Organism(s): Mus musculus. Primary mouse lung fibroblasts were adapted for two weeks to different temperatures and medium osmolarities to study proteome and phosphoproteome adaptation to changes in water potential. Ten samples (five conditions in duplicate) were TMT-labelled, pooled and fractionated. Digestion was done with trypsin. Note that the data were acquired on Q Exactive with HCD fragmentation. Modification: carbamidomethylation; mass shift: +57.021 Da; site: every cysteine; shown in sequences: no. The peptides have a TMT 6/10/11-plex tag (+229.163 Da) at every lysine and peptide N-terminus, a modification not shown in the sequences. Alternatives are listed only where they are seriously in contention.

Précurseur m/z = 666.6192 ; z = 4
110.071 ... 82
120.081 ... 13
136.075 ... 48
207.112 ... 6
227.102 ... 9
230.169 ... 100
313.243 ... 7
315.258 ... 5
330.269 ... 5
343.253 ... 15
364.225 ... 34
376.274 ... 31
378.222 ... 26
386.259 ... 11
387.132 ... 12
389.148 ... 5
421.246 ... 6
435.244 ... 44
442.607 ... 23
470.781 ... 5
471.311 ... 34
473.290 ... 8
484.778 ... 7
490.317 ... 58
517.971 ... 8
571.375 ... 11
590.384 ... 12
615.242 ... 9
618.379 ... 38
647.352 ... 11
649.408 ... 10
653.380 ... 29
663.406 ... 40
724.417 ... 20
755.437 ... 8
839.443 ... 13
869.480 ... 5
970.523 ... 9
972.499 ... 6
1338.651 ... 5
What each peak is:
ion	m/z
y1 +K	376.274
y2 +N	490.317
y3 +Y	653.380
y4 +A	724.417
y5 +D	839.443
y9	1338.651
b1 +L	343.253
b2 +Q	471.311
b3 +F	618.379
b4 +H	755.437
b4^2+	378.222
b5 +N	869.480
b5^2+	435.244
b6^2+ +V	484.778
b7^2+ +K	663.406
b7^3+	442.607
b9^3+ +PE	517.971
b12^2+ +CLD	970.523
b12^3+	647.352
y2-NH3	473.290
a1	315.258
a3	590.384
internal PE	227.102
internal PEC	387.132
internal CLD	389.148
internal NVK	571.375
internal PECLD	615.242
immonium H	110.071
immonium F	120.081
immonium Y	136.075
tag ion	230.169
Proposed peptide: LQFHNVKPECLDAYNK - 0.99
Modified residues: only the fixed ones
Molecular formula: C112[13C]12H194N27[15N]3O32S
Calculated monoisotopic mass: 2662.4510 Da
Explained intensity: 89%
Source protein: Protein NipSnap homolog 2 (Nipsnap2, O55126)
Taxon: Mus musculus
Precursor neutral mass: 2662.448 Da
Residues the ladder does not order: P8-E9, C10-L11